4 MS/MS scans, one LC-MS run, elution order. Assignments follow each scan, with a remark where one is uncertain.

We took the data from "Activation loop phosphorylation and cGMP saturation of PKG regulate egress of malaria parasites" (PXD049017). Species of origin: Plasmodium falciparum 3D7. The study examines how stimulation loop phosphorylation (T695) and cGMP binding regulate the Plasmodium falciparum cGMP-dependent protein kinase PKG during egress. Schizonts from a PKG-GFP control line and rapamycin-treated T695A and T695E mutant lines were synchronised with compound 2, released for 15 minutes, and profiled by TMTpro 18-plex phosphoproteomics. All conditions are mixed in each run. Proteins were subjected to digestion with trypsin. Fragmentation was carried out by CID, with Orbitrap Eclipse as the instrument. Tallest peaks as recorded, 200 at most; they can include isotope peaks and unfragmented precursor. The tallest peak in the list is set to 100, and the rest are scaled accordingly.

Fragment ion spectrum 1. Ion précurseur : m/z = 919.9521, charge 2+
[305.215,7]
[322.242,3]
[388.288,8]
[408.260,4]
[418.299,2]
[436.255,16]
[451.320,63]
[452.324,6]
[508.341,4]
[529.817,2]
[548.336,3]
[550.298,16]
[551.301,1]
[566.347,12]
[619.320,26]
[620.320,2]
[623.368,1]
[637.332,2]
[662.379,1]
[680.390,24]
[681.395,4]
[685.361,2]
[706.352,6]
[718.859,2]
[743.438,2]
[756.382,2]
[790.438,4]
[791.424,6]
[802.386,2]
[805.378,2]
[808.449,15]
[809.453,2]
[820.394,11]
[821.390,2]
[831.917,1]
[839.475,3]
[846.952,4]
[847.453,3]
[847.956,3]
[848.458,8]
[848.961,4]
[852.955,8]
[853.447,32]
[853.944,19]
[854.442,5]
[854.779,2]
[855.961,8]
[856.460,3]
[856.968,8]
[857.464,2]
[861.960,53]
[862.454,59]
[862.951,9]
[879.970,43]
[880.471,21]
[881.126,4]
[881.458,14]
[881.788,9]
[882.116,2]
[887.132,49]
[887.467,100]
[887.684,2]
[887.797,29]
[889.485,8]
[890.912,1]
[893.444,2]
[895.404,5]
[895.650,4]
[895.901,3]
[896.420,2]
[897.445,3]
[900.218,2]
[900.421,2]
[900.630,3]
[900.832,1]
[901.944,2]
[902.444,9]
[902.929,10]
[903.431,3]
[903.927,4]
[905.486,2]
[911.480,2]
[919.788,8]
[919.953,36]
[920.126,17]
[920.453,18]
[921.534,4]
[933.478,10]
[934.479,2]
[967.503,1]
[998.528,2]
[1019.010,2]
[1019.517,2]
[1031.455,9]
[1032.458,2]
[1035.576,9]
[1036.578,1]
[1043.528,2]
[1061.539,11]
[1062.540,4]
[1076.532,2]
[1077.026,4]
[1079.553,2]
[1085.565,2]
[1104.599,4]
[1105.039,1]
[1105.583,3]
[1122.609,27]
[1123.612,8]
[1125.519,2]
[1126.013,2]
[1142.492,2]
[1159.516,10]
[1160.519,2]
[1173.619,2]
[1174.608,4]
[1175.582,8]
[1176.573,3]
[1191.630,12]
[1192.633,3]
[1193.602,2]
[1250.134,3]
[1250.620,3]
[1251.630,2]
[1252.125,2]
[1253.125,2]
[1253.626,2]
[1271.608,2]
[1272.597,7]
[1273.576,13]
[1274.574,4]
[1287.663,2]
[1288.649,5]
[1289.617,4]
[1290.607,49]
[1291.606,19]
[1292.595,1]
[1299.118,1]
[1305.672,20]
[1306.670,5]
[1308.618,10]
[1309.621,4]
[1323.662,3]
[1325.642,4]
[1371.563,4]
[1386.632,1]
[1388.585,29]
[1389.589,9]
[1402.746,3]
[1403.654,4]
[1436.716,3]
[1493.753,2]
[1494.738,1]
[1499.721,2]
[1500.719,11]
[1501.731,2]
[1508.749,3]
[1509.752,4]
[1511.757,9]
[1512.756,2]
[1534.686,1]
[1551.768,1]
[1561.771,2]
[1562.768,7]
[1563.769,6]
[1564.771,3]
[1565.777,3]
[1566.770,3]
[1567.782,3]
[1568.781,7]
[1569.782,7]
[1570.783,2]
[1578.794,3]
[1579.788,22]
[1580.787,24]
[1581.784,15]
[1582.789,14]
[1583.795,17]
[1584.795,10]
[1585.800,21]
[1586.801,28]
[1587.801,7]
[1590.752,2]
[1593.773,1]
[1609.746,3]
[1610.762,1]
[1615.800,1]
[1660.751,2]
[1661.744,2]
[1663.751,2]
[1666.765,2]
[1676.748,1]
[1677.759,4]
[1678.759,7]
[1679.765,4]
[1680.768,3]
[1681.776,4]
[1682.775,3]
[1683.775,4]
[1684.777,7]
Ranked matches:
1) [+304.2071]-MNS[+79.9663]SNLQNDK[+304.2071], 0.95
Mods: a TMTpro tag on the N-terminus, phosphorylation on S3 and a TMTpro tag on K10
Molecular formula: C60[13C]14H126N17[15N]4O28PS
Bonds covered: 8 of 9
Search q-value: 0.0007
Species: Plasmodium falciparum
Assignments: 305.215 -> intact tag, 408.260 -> a(1), 436.255 -> b(1), 451.320 -> y(1), 452.324 -> y(1) M+1, 548.336 -> y(2)-H2O, 550.298 -> b(2), 551.301 -> b(2) M+1, 566.347 -> y(2), 619.320 -> b(3)-H3PO4, 620.320 -> b(3)-H3PO4 M+1, 662.379 -> y(3)-H2O, 680.390 -> y(3), 681.395 -> y(3) M+1, 706.352 -> b(4)-H3PO4, 790.438 -> y(4)-H2O, 791.424 -> y(4)-NH3, 808.449 -> y(4), 809.453 -> y(4) M+1, 820.394 -> b(5)-H3PO4, 821.390 -> b(5)-H3PO4 M+1, 919.953 -> prec²⁺, 920.453 -> prec²⁺ M+1, 933.478 -> b(6)-H3PO4, 934.479 -> b(6)-H3PO4 M+1, 1031.455 -> b(6), 1032.458 -> b(6) M+1, 1035.576 -> y(6), 1036.578 -> y(6) M+1, 1061.539 -> b(7)-H3PO4, 1062.540 -> b(7)-H3PO4 M+1, 1104.599 -> y(7)-H2O, 1105.583 -> y(7)-NH3, 1122.609 -> y(7), 1123.612 -> y(7) M+1, 1142.492 -> b(7)-NH3, 1159.516 -> b(7), 1160.519 -> b(7) M+1, 1175.582 -> b(8)-H3PO4, 1191.630 -> y(8)-H3PO4, 1192.633 -> y(8)-H3PO4 M+1, 1271.608 -> y(8)-H2O, 1289.617 -> y(8), 1290.607 -> b(9)-H3PO4, 1291.606 -> b(9)-H3PO4 M+1, 1305.672 -> y(9)-H3PO4, 1306.670 -> y(9)-H3PO4 M+1, 1371.563 -> b(9)-NH3, 1386.632 -> y(9)-NH3, 1388.585 -> b(9), 1389.589 -> b(9) M+1, 1403.654 -> y(9)

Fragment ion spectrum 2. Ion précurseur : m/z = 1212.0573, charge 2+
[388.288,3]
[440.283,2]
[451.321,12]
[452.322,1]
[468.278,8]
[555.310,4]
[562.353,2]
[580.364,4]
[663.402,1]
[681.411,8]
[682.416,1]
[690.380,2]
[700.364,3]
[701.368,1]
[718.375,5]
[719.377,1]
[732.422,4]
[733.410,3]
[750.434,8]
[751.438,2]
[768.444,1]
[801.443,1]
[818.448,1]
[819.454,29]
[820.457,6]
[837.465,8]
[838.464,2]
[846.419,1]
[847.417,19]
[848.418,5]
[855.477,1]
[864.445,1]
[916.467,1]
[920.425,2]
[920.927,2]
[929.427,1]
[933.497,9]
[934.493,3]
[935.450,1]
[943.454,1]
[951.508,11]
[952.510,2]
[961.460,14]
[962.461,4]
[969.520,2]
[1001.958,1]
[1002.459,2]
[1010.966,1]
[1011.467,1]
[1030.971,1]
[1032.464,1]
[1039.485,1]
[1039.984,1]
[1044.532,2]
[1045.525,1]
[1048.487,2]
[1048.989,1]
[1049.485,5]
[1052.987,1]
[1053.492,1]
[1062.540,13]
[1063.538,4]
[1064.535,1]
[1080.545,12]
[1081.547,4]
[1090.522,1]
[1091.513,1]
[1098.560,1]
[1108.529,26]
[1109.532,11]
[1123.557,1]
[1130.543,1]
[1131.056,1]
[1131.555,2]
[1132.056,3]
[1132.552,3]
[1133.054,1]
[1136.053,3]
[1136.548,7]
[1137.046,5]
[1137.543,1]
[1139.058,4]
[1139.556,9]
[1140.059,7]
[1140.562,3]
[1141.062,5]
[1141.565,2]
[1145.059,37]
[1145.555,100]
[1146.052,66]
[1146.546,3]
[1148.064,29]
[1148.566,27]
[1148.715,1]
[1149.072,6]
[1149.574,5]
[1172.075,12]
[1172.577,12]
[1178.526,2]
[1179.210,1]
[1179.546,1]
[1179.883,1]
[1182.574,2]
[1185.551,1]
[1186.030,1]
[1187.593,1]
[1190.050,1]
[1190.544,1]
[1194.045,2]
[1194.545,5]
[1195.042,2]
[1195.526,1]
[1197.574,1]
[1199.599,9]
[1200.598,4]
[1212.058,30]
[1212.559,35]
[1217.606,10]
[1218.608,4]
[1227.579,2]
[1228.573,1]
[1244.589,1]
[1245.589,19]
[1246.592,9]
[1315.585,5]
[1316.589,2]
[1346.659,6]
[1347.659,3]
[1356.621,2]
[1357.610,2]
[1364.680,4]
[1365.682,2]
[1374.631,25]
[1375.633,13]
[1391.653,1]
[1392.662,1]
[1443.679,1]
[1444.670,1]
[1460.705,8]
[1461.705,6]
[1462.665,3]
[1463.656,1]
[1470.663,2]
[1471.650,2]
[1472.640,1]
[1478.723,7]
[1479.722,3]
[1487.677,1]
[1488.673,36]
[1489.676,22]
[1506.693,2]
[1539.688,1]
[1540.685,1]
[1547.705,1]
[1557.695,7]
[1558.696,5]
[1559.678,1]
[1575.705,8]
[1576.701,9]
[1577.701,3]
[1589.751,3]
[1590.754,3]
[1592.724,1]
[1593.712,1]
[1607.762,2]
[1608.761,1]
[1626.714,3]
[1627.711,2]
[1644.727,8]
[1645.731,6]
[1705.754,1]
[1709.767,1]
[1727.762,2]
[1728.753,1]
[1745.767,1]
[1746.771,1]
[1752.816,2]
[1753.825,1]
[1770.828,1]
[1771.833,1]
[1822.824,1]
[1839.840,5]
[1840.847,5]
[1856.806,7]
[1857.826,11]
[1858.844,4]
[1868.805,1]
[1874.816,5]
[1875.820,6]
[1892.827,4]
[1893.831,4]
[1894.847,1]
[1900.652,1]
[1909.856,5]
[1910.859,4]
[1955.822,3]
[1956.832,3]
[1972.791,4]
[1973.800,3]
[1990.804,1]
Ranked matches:
1) [+304.2071]-YSYENFHENSS[+79.9663]TEK[+304.2071], 0.80
2) [+304.2071]-YSYENFHENS[+79.9663]STEK[+304.2071], 0.15
Too few site-determining ions to place the modification firmly.
Species: Plasmodium falciparum
Assignments (top candidate): 440.283 -> a(1), 451.321 -> y(1), 452.322 -> y(1) M+1, 468.278 -> b(1), 555.310 -> b(2), 562.353 -> y(2)-H2O, 580.364 -> y(2), 663.402 -> y(3)-H2O, 681.411 -> y(3), 682.416 -> y(3) M+1, 690.380 -> a(3), 700.364 -> b(3)-H2O, 701.368 -> b(3)-H2O M+1, 718.375 -> b(3), 719.377 -> b(3) M+1, 750.434 -> y(4)-H3PO4, 751.438 -> y(4)-H3PO4 M+1, 837.465 -> y(5)-H3PO4, 838.464 -> y(5)-H3PO4 M+1, 847.417 -> b(4), 848.418 -> b(4) M+1, 929.427 -> y(13)-H3PO4²⁺, 935.450 -> y(5), 943.454 -> b(5)-H2O, 951.508 -> y(6)-H3PO4, 952.510 -> y(6)-H3PO4 M+1, 961.460 -> b(5), 962.461 -> b(5) M+1, 1032.464 -> y(6)-NH3, 1049.485 -> y(6), 1080.545 -> y(7)-H3PO4, 1081.547 -> y(7)-H3PO4 M+1, 1090.522 -> b(6)-H2O, 1108.529 -> b(6), 1109.532 -> b(6) M+1, 1178.526 -> y(7), 1212.058 -> prec²⁺, 1212.559 -> prec²⁺ M+1, 1217.606 -> y(8)-H3PO4, 1218.608 -> y(8)-H3PO4 M+1, 1227.579 -> b(7)-H2O, 1228.573 -> b(7)-H2O M+1, 1245.589 -> b(7), 1246.592 -> b(7) M+1, 1315.585 -> y(8), 1316.589 -> y(8) M+1, 1356.621 -> b(8)-H2O, 1364.680 -> y(9)-H3PO4, 1365.682 -> y(9)-H3PO4 M+1, 1374.631 -> b(8), 1375.633 -> b(8) M+1, 1462.665 -> y(9), 1463.656 -> y(9) M+1, 1470.663 -> b(9)-H2O, 1471.650 -> b(9)-NH3, 1478.723 -> y(10)-H3PO4, 1479.722 -> y(10)-H3PO4 M+1, 1488.673 -> b(9), 1489.676 -> b(9) M+1, 1547.705 -> a(10), 1557.695 -> b(10)-H2O, 1558.696 -> b(10)-H2O M+1, 1559.678 -> y(10)-NH3, 1575.705 -> b(10), 1576.701 -> y(10), 1577.701 -> y(10) M+1, 1607.762 -> y(11)-H3PO4, 1608.761 -> y(11)-H3PO4 M+1, 1644.727 -> b(11)-H3PO4, 1645.731 -> b(11)-H3PO4 M+1, 1705.754 -> y(11), 1745.767 -> b(12)-H3PO4, 1746.771 -> b(12)-H3PO4 M+1, 1770.828 -> y(12)-H3PO4, 1771.833 -> y(12)-H3PO4 M+1, 1868.805 -> y(12), 1874.816 -> b(13)-H3PO4, 1875.820 -> b(13)-H3PO4 M+1, 1955.822 -> y(13), 1956.832 -> y(13) M+1, 1972.791 -> b(13), 1973.800 -> b(13) M+1

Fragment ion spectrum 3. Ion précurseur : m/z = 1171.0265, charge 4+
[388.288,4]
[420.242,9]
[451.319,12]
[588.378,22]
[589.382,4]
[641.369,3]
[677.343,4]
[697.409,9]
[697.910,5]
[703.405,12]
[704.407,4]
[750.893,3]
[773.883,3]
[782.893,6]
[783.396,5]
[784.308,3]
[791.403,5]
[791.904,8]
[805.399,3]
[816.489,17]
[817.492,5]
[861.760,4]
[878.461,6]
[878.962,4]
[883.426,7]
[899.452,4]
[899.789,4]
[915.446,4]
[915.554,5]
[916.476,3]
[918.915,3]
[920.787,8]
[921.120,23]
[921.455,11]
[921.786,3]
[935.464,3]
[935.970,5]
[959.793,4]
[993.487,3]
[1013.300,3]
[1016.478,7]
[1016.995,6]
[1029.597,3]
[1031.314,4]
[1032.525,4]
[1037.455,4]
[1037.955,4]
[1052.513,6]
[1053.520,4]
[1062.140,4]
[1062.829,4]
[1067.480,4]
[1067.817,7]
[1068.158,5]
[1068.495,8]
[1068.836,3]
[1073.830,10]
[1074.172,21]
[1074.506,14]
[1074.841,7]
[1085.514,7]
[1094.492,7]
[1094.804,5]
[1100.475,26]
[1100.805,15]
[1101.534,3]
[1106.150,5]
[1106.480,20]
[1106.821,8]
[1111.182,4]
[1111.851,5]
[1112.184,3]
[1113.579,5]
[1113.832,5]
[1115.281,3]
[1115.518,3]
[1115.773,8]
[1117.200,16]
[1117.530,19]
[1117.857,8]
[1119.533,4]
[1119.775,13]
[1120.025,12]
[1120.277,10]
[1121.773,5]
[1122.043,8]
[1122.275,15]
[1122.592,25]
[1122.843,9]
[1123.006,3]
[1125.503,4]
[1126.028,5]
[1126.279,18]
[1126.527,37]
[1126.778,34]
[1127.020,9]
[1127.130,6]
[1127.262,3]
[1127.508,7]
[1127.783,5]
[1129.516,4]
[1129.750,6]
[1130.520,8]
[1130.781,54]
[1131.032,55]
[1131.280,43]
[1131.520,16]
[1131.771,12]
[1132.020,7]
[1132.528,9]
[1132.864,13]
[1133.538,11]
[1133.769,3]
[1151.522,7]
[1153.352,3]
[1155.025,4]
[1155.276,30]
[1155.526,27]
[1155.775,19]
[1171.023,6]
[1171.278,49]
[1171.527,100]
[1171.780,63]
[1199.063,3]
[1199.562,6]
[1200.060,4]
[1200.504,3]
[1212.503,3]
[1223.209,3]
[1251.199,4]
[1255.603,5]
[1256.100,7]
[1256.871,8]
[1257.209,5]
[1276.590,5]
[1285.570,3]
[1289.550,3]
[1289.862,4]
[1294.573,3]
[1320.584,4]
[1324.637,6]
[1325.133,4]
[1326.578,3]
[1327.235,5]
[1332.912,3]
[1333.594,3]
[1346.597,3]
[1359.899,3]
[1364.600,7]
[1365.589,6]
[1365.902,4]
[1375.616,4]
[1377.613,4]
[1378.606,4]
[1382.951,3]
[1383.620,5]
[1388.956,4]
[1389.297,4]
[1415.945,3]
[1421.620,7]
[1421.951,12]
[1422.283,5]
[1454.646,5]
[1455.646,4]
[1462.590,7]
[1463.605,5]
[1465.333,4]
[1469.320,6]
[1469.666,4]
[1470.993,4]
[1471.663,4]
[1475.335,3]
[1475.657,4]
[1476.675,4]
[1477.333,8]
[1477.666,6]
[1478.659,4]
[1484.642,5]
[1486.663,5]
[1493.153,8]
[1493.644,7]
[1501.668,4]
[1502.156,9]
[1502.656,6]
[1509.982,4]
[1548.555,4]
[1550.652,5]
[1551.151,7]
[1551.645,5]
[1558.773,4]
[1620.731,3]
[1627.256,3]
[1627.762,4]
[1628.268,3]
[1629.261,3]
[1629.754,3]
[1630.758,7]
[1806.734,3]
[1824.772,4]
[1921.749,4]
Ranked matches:
1) [+304.2071]-DSTS[+79.9663]QLNGC[+57.0215]DNTEDIHLNNHYTADQM[+15.9949]YNNVIDHK[+304.2071], 0.40
2) [+304.2071]-DS[+79.9663]TSQLNGC[+57.0215]DNTEDIHLNNHYTADQM[+15.9949]YNNVIDHK[+304.2071], 0.25
3) [+304.2071]-DST[+79.9663]SQLNGC[+57.0215]DNTEDIHLNNHYTADQM[+15.9949]YNNVIDHK[+304.2071], 0.25
Too few site-determining ions to place the modification firmly.
Species: Plasmodium falciparum
Assignments (top candidate): 420.242 -> b(1), 451.319 -> y(1), 588.378 -> y(2), 589.382 -> y(2) M+1, 677.343 -> b(4)-H3PO4, 703.405 -> y(3), 704.407 -> y(3) M+1, 782.893 -> y(10)-NH3²⁺, 783.396 -> y(10)-NH3²⁺ M+1, 791.403 -> y(10)²⁺, 791.904 -> y(10)²⁺ M+1, 805.399 -> b(5)-H3PO4, 816.489 -> y(4), 817.492 -> y(4) M+1, 915.554 -> y(5), 920.787 -> y(20)³⁺, 921.120 -> y(20)³⁺ M+1, 921.455 -> y(20)³⁺ M+2, 921.786 -> y(20)³⁺ M+3, 1029.597 -> y(6), 1032.525 -> b(7)-H3PO4, 1037.455 -> b(16)-H3PO4²⁺, 1037.955 -> b(16)-H3PO4²⁺ M+1, 1073.830 -> y(24)³⁺, 1074.172 -> y(24)³⁺ M+1, 1074.506 -> y(24)³⁺ M+2, 1074.841 -> y(24)³⁺ M+3, 1130.520 -> b(7), 1133.538 -> y(16)-NH3²⁺, 1155.025 -> prec-CH4SO⁴⁺, 1171.023 -> prec⁴⁺, 1199.063 -> y(17)²⁺, 1199.562 -> y(17)²⁺ M+1, 1200.060 -> y(17)²⁺ M+2, 1255.603 -> y(18)²⁺, 1256.100 -> y(18)²⁺ M+1, 1276.590 -> b(20)-H3PO4²⁺, 1364.600 -> b(10)-H3PO4, 1462.590 -> b(10), 1463.605 -> b(10) M+1, 1484.642 -> b(23)-NH3²⁺, 1493.153 -> b(23)²⁺, 1493.644 -> b(23)²⁺ M+1, 1501.668 -> b(24)-H3PO4²⁺, 1550.652 -> b(24)²⁺, 1551.151 -> b(24)²⁺ M+1, 1551.645 -> b(24)²⁺ M+2, 1806.734 -> b(13), 1921.749 -> b(14)

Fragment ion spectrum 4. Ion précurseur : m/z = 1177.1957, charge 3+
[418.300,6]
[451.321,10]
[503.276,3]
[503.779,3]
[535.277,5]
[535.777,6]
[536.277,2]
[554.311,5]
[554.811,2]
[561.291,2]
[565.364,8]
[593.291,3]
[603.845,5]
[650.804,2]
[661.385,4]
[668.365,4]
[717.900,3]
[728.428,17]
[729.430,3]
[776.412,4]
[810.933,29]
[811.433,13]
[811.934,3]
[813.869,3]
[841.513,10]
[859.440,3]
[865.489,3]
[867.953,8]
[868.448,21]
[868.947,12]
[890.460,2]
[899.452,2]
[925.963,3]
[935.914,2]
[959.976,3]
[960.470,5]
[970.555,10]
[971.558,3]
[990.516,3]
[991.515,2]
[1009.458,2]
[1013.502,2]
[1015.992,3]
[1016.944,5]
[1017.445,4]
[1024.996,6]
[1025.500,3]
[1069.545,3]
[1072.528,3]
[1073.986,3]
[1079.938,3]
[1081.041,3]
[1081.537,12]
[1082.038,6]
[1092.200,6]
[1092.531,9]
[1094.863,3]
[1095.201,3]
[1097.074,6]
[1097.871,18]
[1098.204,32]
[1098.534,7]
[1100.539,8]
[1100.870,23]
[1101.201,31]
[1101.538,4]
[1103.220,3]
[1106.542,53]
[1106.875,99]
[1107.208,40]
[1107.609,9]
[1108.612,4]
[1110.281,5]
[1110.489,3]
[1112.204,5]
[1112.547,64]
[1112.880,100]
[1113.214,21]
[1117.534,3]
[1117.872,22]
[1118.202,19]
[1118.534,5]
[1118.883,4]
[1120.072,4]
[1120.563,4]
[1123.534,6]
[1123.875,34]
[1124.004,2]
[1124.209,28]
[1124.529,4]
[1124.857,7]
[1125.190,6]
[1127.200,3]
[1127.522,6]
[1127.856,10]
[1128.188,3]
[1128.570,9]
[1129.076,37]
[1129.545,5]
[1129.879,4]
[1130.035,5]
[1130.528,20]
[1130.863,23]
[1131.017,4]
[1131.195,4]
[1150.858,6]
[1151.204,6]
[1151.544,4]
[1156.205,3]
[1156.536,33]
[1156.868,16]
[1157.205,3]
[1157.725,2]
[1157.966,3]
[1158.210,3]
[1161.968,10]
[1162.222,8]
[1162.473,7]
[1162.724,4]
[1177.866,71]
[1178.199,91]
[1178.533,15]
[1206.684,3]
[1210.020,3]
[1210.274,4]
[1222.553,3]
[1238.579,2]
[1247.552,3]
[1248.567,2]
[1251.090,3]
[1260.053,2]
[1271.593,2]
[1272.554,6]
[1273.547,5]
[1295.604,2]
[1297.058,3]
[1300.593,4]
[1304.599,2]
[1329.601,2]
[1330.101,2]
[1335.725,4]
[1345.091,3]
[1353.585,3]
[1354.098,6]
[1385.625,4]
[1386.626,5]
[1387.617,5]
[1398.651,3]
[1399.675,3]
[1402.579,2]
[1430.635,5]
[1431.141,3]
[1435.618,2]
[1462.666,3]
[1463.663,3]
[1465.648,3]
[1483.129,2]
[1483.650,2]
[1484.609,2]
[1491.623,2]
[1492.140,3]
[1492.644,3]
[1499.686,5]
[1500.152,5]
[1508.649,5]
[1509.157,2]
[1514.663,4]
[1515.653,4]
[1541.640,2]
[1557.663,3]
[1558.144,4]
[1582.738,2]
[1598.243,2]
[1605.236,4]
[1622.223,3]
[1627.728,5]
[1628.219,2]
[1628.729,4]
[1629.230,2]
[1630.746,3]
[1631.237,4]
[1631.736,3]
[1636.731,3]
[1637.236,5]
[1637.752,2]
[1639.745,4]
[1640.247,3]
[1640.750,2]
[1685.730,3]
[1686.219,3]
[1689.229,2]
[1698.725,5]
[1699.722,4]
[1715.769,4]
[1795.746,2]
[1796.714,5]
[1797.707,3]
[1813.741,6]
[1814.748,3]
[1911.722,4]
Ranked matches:
1) [+304.2071]-ISS[+79.9663]NINEENIYNEYYDDGM[+15.9949]YNHK[+304.2071], 0.45
2) [+304.2071]-IS[+79.9663]SNINEENIYNEYYDDGM[+15.9949]YNHK[+304.2071], 0.40
Too few site-determining ions to place the modification firmly.
Species: Plasmodium falciparum
Assignments (top candidate): 418.300 -> b(1), 451.321 -> y(1), 503.276 -> y(6)-CH4SO²⁺, 503.779 -> y(6)-CH4SO²⁺ M+1, 535.277 -> y(6)²⁺, 535.777 -> y(6)²⁺ M+1, 536.277 -> y(6)²⁺ M+2, 865.489 -> y(4), 899.452 -> b(5), 1013.502 -> b(6), 1069.545 -> y(6), 1271.593 -> b(8), 1385.625 -> b(9), 1386.626 -> b(9) M+1, 1462.666 -> y(9), 1463.663 -> y(9) M+1